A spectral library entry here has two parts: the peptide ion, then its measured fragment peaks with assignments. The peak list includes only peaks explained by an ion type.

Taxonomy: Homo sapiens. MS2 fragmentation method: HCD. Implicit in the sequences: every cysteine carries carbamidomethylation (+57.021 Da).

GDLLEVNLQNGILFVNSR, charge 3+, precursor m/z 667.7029
  MZ 735.419 | relInt 100 | id y(6)
  MZ 622.335 | relInt 71 | id y(5)
  MZ 475.266 | relInt 37 | id y(4)
  MZ 286.142 | relInt 28 | id b(3)
  MZ 376.196 | relInt 19 | id y(3)
  MZ 1019.568 | relInt 18 | id y(9)
  MZ 120.082 | relInt 18 | id imm F
  MZ 905.526 | relInt 14 | id y(8)
  MZ 528.269 | relInt 9 | id b(5)
  MZ 1153.592 | relInt 9 | id b(11)
  MZ 233.166 | relInt 9 | id internal LF-CO
  MZ 627.339 | relInt 8 | id b(6)
  MZ 1147.630 | relInt 7 | id y(10)
  MZ 848.505 | relInt 7 | id y(7)
  MZ 399.226 | relInt 7 | id b(4)
  MZ 175.120 | relInt 6 | id y(1)
  MZ 243.135 | relInt 6 | id internal LE
  MZ 359.168 | relInt 6 | id y(3)-NH3
  MZ 261.162 | relInt 6 | id internal LF
  MZ 214.120 | relInt 6 | id internal VN
  MZ 227.177 | relInt 5 | id internal LL
  MZ 200.141 | relInt 5 | id internal NL-CO
  MZ 325.153 | relInt 5 | id internal EVN-H2O
  MZ 199.182 | relInt 5 | id internal LL-CO
  MZ 371.233 | relInt 5 | id a(4)
  MZ 343.164 | relInt 5 | id internal EVN
  MZ 1130.607 | relInt 5 | id y(10)-NH3
  MZ 201.125 | relInt 4 | id internal DL-CO
  MZ 228.136 | relInt 4 | id internal NL
  MZ 1002.544 | relInt 4 | id y(9)-NH3
  MZ 229.121 | relInt 4 | id internal DL
  MZ 262.152 | relInt 4 | id y(2)
  MZ 172.073 | relInt 4 | id internal NG
  MZ 258.147 | relInt 3 | id a(3)
  MZ 1136.564 | relInt 3 | id b(11)-NH3
  MZ 285.157 | relInt 3 | id internal NGI
  MZ 565.316 | relInt 3 | id y(10)-H2O^2+
  MZ 413.216 | relInt 3 | id internal LQNG
  MZ 718.395 | relInt 3 | id y(6)-NH3
  MZ 854.466 | relInt 3 | id b(8)
  MZ 500.277 | relInt 3 | id a(5)
  MZ 605.308 | relInt 3 | id y(5)-NH3
  MZ 599.348 | relInt 3 | id a(6)
P(correct): 99%